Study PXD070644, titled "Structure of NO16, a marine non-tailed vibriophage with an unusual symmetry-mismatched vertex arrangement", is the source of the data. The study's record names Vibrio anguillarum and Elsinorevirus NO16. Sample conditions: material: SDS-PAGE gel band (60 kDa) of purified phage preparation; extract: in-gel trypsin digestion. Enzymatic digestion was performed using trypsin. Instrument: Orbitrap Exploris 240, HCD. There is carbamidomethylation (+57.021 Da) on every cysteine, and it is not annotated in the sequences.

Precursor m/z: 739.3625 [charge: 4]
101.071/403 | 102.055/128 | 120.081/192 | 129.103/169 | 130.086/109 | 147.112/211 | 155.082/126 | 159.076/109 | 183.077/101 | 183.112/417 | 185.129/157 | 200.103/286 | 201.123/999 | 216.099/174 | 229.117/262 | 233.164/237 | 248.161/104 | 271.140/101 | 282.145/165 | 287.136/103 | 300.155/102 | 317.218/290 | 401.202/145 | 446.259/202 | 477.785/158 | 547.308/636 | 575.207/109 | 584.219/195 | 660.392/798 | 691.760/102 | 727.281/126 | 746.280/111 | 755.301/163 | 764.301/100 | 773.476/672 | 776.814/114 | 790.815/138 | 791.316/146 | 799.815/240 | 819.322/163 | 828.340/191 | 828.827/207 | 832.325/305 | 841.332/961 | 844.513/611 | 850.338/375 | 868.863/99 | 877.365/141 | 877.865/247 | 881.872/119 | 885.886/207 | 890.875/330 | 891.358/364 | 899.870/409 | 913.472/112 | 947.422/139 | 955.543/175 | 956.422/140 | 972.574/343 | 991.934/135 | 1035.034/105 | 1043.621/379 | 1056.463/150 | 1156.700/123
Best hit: EVASQANDAAGDGTTTATVLAQAIITEGLK, carrying a calcium ion in place of two protons (+37.947 Da) at an undetermined site
Est. probability: 40%
Not ruled out: none
Fragment assignments: 147.112 -> y1, 317.218 -> y3, 446.259 -> y4, 547.308 -> y5, 660.392 -> y6, 773.476 -> y7, 844.513 -> y8, 972.574 -> y9, 1043.621 -> y10, 1156.700 -> y11, 1035.034 -> y21^2, 229.117 -> b2, 300.155 -> b3, 129.103 -> y1-H2O, 130.086 -> y1-NH3, 955.543 -> y9-NH3, 477.785 -> y9-H2O^2, 282.145 -> b3-H2O, 102.055 -> a1, 201.123 -> a2, 159.076 -> int(AS), 185.129 -> int(LA), 200.103 -> int(QA), 216.099 -> int(SQ), 271.140 -> int(AQA), 287.136 -> int(ASQ), 401.202 -> int(ITEG), 101.071 -> immonium Q